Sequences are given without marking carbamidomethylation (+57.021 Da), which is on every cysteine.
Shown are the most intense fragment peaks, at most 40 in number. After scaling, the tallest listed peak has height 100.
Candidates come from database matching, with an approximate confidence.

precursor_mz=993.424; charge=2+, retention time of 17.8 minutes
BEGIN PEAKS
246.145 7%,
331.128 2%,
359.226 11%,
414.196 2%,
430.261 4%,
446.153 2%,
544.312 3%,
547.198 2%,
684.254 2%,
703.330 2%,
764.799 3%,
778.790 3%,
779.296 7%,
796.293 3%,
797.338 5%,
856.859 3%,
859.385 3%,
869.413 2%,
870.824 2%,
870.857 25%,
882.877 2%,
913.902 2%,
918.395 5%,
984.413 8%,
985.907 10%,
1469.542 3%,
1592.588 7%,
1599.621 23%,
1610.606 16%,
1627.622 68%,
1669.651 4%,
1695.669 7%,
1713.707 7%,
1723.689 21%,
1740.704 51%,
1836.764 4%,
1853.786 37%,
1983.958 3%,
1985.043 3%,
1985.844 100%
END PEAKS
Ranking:
1) ASDGDTHLGGDDWDNAIIN (99%)
Molecular formula: C82H120N24O34; Monoisotopic mass: 1984.8399 Da; Matched intensity: 85%; Bonds covered: 10 of 18; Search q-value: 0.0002; Termini: one end was not made by the enzyme
Fragment assignments: 246.145: y(2) | 331.128: b(4) | 359.226: y(3) | 414.196: internal DNAI | 430.261: y(4) | 446.153: b(5) | 544.312: y(5) | 547.198: b(6) | 684.254: b(7) | 778.790: b(15)++ | 797.338: b(8) | 870.857: b(17)++ | 918.395: b(18)-H2O++ | 984.413: precursor-H2O++ | 1599.621: a(16) | 1610.606: b(16)-NH3 | 1627.622: b(16) | 1723.689: b(17)-NH3 | 1740.704: b(17) | 1836.764: b(18)-NH3 | 1853.786: b(18) | 1985.844: precursor

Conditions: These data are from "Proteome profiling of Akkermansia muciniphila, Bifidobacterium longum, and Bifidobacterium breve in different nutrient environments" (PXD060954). Biological source: Akkermansia muciniphila ATCC BAA-835. Recorded for this sample: strain: ATCC BAA-835; treatment: monoculture; medium: BHI base medium; material: cell pellet; time: 24 h. Protease for the digest: trypsin. Measured on timsTOF Pro.